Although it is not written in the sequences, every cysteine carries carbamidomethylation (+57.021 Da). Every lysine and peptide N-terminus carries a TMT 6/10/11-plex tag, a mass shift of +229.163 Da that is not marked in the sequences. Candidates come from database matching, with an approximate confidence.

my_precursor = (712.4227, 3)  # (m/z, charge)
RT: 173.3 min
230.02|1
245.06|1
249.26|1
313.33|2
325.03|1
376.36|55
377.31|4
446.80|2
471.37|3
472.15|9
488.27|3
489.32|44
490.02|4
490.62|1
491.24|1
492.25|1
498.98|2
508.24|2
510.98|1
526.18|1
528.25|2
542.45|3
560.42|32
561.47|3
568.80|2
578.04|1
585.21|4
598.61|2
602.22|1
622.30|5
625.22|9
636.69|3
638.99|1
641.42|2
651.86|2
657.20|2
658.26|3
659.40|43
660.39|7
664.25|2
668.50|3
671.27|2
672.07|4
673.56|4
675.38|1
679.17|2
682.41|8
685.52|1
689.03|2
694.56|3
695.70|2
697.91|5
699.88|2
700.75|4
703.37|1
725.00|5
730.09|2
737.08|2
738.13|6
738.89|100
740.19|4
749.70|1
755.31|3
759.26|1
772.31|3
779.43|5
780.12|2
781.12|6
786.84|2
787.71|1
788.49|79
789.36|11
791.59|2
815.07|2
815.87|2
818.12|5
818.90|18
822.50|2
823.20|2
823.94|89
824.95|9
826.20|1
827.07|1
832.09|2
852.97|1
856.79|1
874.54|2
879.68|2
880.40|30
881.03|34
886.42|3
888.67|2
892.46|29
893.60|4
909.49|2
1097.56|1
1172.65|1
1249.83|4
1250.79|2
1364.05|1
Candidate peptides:
* FEDGTLPFLNIVALK (0.99)
PTMs: only the fixed ones | Chemical formula: C96[13C]8H165N19[15N]2O26 | Explained intensity: 68% | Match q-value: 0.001 | Taxon: Paratrimastix pyriformis | Residues the ladder does not order: F1-T5, P7-L9
Assigned peaks: 376.36 y_1 +K, 489.32 y_2 +L, 560.42 y_3 +A, 659.40 y_4 +V, 779.43 b_5, 892.46 b_6 +L, 625.22 b_9^2+ +PFL, 682.41 b_10^2+ +N, 738.89 b_11^2+ +I, 788.49 b_12^2+ +V, 823.94 b_13^2+ +A, 471.37 y_2-H2O, 542.45 y_3-H2O, 641.42 y_4-H2O, 488.27 b_2-H2O, 673.56 b_10-H2O^2+, 880.40 b_14^2+ or y_14^2+, 561.47 y_3 M+1, 893.60 b_6 M+1

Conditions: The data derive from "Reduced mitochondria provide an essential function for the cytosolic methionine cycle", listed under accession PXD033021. This one is from Paratrimastix pyriformis. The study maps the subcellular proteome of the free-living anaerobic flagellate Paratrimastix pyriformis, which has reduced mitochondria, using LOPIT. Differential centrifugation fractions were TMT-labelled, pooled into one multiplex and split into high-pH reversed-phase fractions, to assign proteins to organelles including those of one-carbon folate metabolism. Recorded for this sample: material: cells; tmt channels: differential centrifugation subcellular fractions (LOPIT). The digesting enzyme was trypsin. Instrument = Orbitrap Fusion; fragmentation = CID. Fragments were measured at unit resolution, so match them within 0.5 m/z.